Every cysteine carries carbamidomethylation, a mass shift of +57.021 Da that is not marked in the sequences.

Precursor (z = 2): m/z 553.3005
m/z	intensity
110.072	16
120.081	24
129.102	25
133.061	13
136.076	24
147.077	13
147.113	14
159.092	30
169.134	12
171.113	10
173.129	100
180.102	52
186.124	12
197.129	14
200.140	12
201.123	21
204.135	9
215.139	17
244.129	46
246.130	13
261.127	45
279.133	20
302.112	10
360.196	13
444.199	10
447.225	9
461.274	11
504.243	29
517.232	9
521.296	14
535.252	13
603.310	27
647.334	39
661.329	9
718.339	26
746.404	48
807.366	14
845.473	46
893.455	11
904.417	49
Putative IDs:
1) LM[Oxidation]VVGESGLGK (confidence 99%)
PTMs: oxidation on M2
Molecular formula: C47H84N12O16S
Calculated monoisotopic mass: 1104.5849 Da
Mass error: +1.4 ppm
Explained intensity: 30%
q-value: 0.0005
Observed mass: 1104.586 Da
Specificity: one end was not made by the enzyme
Interpreted peaks:
| m/z | ion |
|---|---|
| 129.102 | y1-H2O |
| 147.113 | y1 |
| 186.124 | y2-H2O |
| 197.129 | b2-CH4SO |
| 204.135 | y2 |
| 261.127 | b2 |
| 360.196 | b3 |
| 461.274 | y5 |
| 647.334 | y7 |
| 746.404 | y8 |
| 845.473 | y9 |

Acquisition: The sample originates from Danio rerio. Zebrafish carrying CRISPR knockout alleles of naa80, the actin N-terminal acetyltransferase, were used to test whether Naa80 acetylates actins in vivo. Skeletal muscle, heart and gut from wild-type, heterozygous and homozygous (two allele) adult fish were analysed by shotgun proteomics to read actin N-terminal acetylation status. Protein cleavage by trypsin. Peptides were fragmented with HCD and the spectra were recorded on Orbitrap Exploris 480.